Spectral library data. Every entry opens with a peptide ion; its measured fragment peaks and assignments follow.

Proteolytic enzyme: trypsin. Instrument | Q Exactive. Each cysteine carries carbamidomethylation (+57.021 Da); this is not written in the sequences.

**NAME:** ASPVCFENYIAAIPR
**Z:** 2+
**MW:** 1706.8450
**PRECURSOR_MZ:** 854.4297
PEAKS
1353.663: 1.000 (y11)
1193.632: 0.698 (y10)
1046.565: 0.498 (y9)
917.520: 0.353 (y8)
272.172: 0.265 (y2)
527.330: 0.227 (y5)
169.134: 0.222 (internal PV-CO)
640.414: 0.216 (y6)
803.477: 0.198 (y7)
1452.730: 0.174 (y12)
357.159: 0.159 (internal PVC)
197.129: 0.125 (internal PV)
1549.791: 0.113 (y13)
1336.640: 0.103 (y11-NH3)
456.293: 0.091 (y4)
385.255: 0.091 (y3)
238.119: 0.089 (b3-H2O)
383.192: 0.063
365.182: 0.059
280.111: 0.055 (internal CF-CO)
509.282: 0.050
175.119: 0.047 (y1)
187.072: 0.047
1543.527: 0.044
437.149: 0.043 (internal CFE)
633.271: 0.043 (internal PVCFE)
680.302: 0.036
504.229: 0.035 (internal PVCF)
266.151: 0.035
147.113: 0.034
714.255: 0.033
129.102: 0.032
327.203: 0.032 (a4)
355.199: 0.031 (b4)
308.107: 0.031 (internal CF)
1249.632: 0.030
910.380: 0.030
1029.545: 0.029 (y9-NH3)
697.232: 0.029
120.081: 0.029 (immonium F)
256.130: 0.028 (b3)
1124.490: 0.028
133.043: 0.027 (immonium C(cam))
730.290: 0.027
258.145: 0.025
551.194: 0.024 (internal CFEN)
1028.557: 0.023 (y9-H2O)
476.234: 0.021
157.097: 0.020 (internal SP-CO)
805.450: 0.020
233.096: 0.019
136.076: 0.019 (immonium Y)
254.150: 0.019
185.092: 0.018 (internal SP)
460.278: 0.017
783.406: 0.017
385.852: 0.017
199.181: 0.016
1176.603: 0.016 (y10-NH3)
747.313: 0.016 (internal PVCFEN)
893.353: 0.015
657.323: 0.014
459.220: 0.013
1126.487: 0.012
Certainty: almost certain

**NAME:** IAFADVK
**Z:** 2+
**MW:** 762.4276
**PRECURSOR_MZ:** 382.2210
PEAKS
86.097: 1.000 (immonium L/I)
246.181: 0.279 (y2)
650.351: 0.261 (y6)
334.140: 0.235 (internal FAD)
579.314: 0.214 (y5)
157.134: 0.210 (a2)
405.178: 0.126 (internal AFAD)
120.081: 0.125 (immonium F)
147.113: 0.120 (y1)
219.113: 0.101 (internal AF)
129.102: 0.089 (y1-H2O)
432.246: 0.083 (y4)
185.129: 0.083 (b2)
361.208: 0.072 (y3)
191.118: 0.062 (internal AF-CO)
405.214: 0.055
69.071: 0.047
130.086: 0.044 (y1-NH3)
198.971: 0.041
476.251: 0.036
72.082: 0.034 (immonium V)
80.653: 0.031
84.081: 0.029 (immonium K-NH3)
290.151: 0.025 (internal AFA)
228.171: 0.024 (y2-H2O)
80.657: 0.023
187.108: 0.015
86.051: 0.014
515.637: 0.014
86.142: 0.013
433.209: 0.012 (internal FADV)
504.245: 0.012
286.140: 0.011 (internal ADV)
357.177: 0.011
Certainty: almost certain

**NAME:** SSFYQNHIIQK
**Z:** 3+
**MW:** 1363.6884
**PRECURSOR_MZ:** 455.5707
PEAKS
136.076: 1.000 (immonium Y)
120.081: 0.835 (immonium F)
647.315: 0.404
147.077: 0.297 (a2)
129.102: 0.260 (y1-H2O)
1043.563: 0.231 (y8)
235.144: 0.225
810.379: 0.217
102.055: 0.212
147.113: 0.199 (y1)
863.472: 0.195 (y7-NH3)
283.144: 0.181
207.113: 0.166
752.442: 0.163 (y6)
129.066: 0.161
258.145: 0.134 (y2-NH3)
130.086: 0.126 (y1-NH3)
175.072: 0.120 (b2)
656.314: 0.118
803.384: 0.115
388.255: 0.113 (y3)
365.193: 0.102 (internal NHI)
487.324: 0.100
101.071: 0.099 (immonium Q)
880.505: 0.086 (y7)
257.161: 0.085 (y2-H2O)
198.761: 0.082
769.400: 0.081
278.153: 0.079
638.399: 0.075 (y5)
690.301: 0.074
233.165: 0.072
747.427: 0.072
110.072: 0.070 (immonium H)
461.235: 0.070
606.338: 0.069
380.168: 0.068 (internal QNH)
181.097: 0.068
275.171: 0.068 (y2)
159.092: 0.067
543.232: 0.065 (internal YQNH)
430.173: 0.064
245.169: 0.063
476.228: 0.061
501.342: 0.061 (y4)
240.134: 0.058
589.312: 0.053
218.151: 0.052
478.279: 0.052 (internal NHII)
329.182: 0.050
662.305: 0.050
292.130: 0.048 (internal YQ)
252.110: 0.047 (internal NH)
628.322: 0.046
504.768: 0.045
301.130: 0.045
513.774: 0.043 (y8-NH3++)
897.460: 0.043
431.750: 0.042
493.253: 0.042 (internal QNHI)
363.141: 0.042
735.415: 0.038 (y6-NH3)
413.147: 0.036
304.130: 0.036 (b3-H2O)
Certainty: almost certain

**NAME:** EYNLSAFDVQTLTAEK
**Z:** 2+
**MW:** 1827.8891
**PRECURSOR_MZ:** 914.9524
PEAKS
389.146: 1.000 (b3-H2O)
136.076: 0.918 (immonium Y)
1151.593: 0.825 (y10)
1110.439: 0.677
1309.669: 0.588 (y12)
1222.641: 0.583 (y11)
235.144: 0.566
263.139: 0.554
407.156: 0.525 (b3)
1549.692: 0.519
1004.531: 0.503 (y9)
247.108: 0.456
938.385: 0.446
662.372: 0.393 (y6)
265.119: 0.369 (a2)
473.272: 0.366
594.255: 0.359
283.144: 0.353
293.113: 0.330 (b2)
275.103: 0.312 (b2-H2O)
1257.514: 0.302
924.482: 0.300
426.203: 0.282
448.240: 0.280 (y4)
561.326: 0.257 (y5)
1082.551: 0.254
1549.937: 0.252
1181.620: 0.219
147.113: 0.218 (y1)
1099.489: 0.218
311.140: 0.189
387.458: 0.188
972.481: 0.186
347.194: 0.185 (y3)
129.102: 0.182 (y1-H2O)
422.209: 0.180
228.135: 0.177 (internal NL)
1393.767: 0.173
794.337: 0.162
200.140: 0.157 (internal NL-CO)
889.499: 0.151 (y8)
246.092: 0.141
199.181: 0.131
278.115: 0.130 (internal YN)
387.422: 0.129
1280.684: 0.127
130.086: 0.125 (y1-NH3)
1109.450: 0.118
1053.414: 0.111
712.399: 0.107
1024.509: 0.106
218.096: 0.102
520.240: 0.102 (b4)
1404.581: 0.101
773.403: 0.096 (y7-NH3)
790.432: 0.096 (y7)
359.175: 0.094
772.423: 0.094 (y7-H2O)
739.376: 0.093
276.156: 0.093 (y2)
1153.588: 0.093
502.234: 0.087 (b4-H2O)
170.093: 0.087
365.187: 0.081
Certainty: almost certain

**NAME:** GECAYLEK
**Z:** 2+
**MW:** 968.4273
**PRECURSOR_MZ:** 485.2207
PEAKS
86.097: 1.000 (immonium L/I)
130.086: 0.750 (y1-NH3)
159.076: 0.614 (a2)
141.066: 0.518
395.138: 0.485 (internal CAY)
175.108: 0.478
653.305: 0.416
84.081: 0.397 (immonium K-NH3)
129.102: 0.372 (y1-H2O)
147.113: 0.360 (y1)
783.371: 0.332 (y6)
623.339: 0.312 (y5)
133.043: 0.302 (immonium C(cam))
187.072: 0.290 (b2)
74.061: 0.268
203.103: 0.264
766.393: 0.249
136.076: 0.246 (immonium Y)
587.303: 0.246
702.394: 0.243
258.145: 0.241 (y2-H2O)
540.218: 0.232
72.082: 0.228
552.303: 0.228 (y4)
185.092: 0.226
110.072: 0.222
157.097: 0.210
389.240: 0.208 (y3)
276.156: 0.204 (y2)
700.389: 0.185
102.055: 0.183 (immonium E)
232.075: 0.174
187.144: 0.161
345.177: 0.148
84.045: 0.148 (immonium E-H2O)
1077.436: 0.141
652.305: 0.140
298.176: 0.137
139.124: 0.137
474.220: 0.137
770.416: 0.134
199.181: 0.134
559.272: 0.133
456.208: 0.126
821.338: 0.123
1043.407: 0.120
699.380: 0.118
124.039: 0.108
262.140: 0.103
204.080: 0.096
243.134: 0.094
819.347: 0.092
129.066: 0.091
817.345: 0.090
175.119: 0.090
215.139: 0.090
235.108: 0.087
345.224: 0.086
173.092: 0.084
155.082: 0.083
120.081: 0.080
765.389: 0.080
226.155: 0.076
458.309: 0.074
Certainty: almost certain

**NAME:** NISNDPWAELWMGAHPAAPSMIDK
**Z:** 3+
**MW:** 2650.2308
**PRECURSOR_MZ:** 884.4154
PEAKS
929.478: 1.000 (y9)
200.140: 0.808 (a2)
1511.713: 0.470 (y14)
2108.007: 0.412 (y19)
690.350: 0.377 (y6)
1325.636: 0.356 (y13)
1194.600: 0.313 (y12)
228.135: 0.291 (b2)
867.429: 0.271
1824.864: 0.220 (y17)
1179.538: 0.200
484.220: 0.162 (internal PWAE)
284.140: 0.161 (internal PW)
1624.803: 0.160 (y15)
1066.535: 0.151 (y10)
783.377: 0.146
761.389: 0.130 (y7)
183.111: 0.129
262.140: 0.123 (y2)
256.145: 0.119 (internal PW-CO)
1418.670: 0.116
544.241: 0.107 (b5)
1753.842: 0.102 (y16)
537.198: 0.095
866.442: 0.093
355.177: 0.093 (internal PWA)
597.309: 0.091
625.262: 0.087
1048.514: 0.084
1137.571: 0.083 (y11)
494.297: 0.080
509.203: 0.080
1064.495: 0.079 (b20-H2O++)
896.410: 0.072
1149.641: 0.067
1542.970: 0.066
2010.942: 0.065 (y18)
440.177: 0.063
608.235: 0.062
599.248: 0.062
317.110: 0.060 (internal SND)
211.108: 0.058 (b2-NH3)
607.253: 0.057
1365.604: 0.057
935.455: 0.055
914.421: 0.055
1327.632: 0.053
375.224: 0.053 (y3)
297.156: 0.051 (y5++)
1351.694: 0.051
1196.596: 0.049
403.157: 0.047
569.310: 0.045
822.374: 0.045
505.253: 0.044
668.340: 0.044
911.464: 0.041 (y9-H2O)
315.166: 0.040 (b3)
391.161: 0.040
316.133: 0.039 (internal PSM)
235.145: 0.037
913.440: 0.037
636.292: 0.037
832.425: 0.035 (y8)
Certainty: almost certain